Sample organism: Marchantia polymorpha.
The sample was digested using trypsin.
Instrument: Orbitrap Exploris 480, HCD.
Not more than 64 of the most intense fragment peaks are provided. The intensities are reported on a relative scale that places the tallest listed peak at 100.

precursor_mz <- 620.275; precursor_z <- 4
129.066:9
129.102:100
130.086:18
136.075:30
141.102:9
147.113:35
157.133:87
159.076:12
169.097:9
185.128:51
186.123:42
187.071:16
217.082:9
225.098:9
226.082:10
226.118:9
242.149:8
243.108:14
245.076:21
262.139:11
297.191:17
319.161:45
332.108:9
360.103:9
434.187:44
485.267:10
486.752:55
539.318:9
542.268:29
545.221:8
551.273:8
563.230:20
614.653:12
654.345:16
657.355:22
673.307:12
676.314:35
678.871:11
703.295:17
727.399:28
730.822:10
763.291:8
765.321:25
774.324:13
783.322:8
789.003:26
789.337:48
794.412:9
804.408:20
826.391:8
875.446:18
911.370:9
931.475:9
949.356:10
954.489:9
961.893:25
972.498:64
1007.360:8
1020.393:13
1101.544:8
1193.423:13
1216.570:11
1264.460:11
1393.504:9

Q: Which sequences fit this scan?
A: IAGEGKTDDMDEDEPAKLEN[+0.9840]GDK (prob. 99%)

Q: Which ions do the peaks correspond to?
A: y1 (147.113); y2 (262.139); y3 (319.161); y4 (434.187); y5 (563.230); y6 (676.314); y7 (804.408); y8 (875.446); y9 (972.498); y9++ (486.752); y10 (1101.544); y10++ (551.273); y11 (1216.570); y12++ (673.307); y13++ (730.822); y16++ (911.370); y17++ (961.893); y21+++ (765.321); y22+++ (789.003); b2 (185.128); b3 (242.149); b7 (657.355); y1-H2O (129.102); y1-NH3 (130.086); y5-H2O (545.221); y9-H2O (954.489); y10-H2O++ (542.268); a2 (157.133); int AG (129.066); int PA-CO (141.102); int GE-CO (159.076); int PA (169.097); int GK (186.123); int GE (187.071); int TD (217.082); int DE (245.076); int PAK (297.191); int TDD (332.108); int DED (360.103); int PAKLE (539.318); int PAKLEN[+0.9840] (654.345); y22+++ iso1 (789.337)

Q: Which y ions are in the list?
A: y1, y2, y3, y4, y5, y6, y7, y8, y9, y10, y11, y12, y13, y16, y17, y21 and y22.

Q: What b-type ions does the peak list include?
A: b2, b3 and b7.

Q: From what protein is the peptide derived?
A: Nucleolar protein 56 (AXG93_2415s1090, A0A176VUP9), residues 474 to 496.

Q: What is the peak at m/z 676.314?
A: It is y6 at m/z 676.314: the last 6 residues (LENGDK), charge 1+.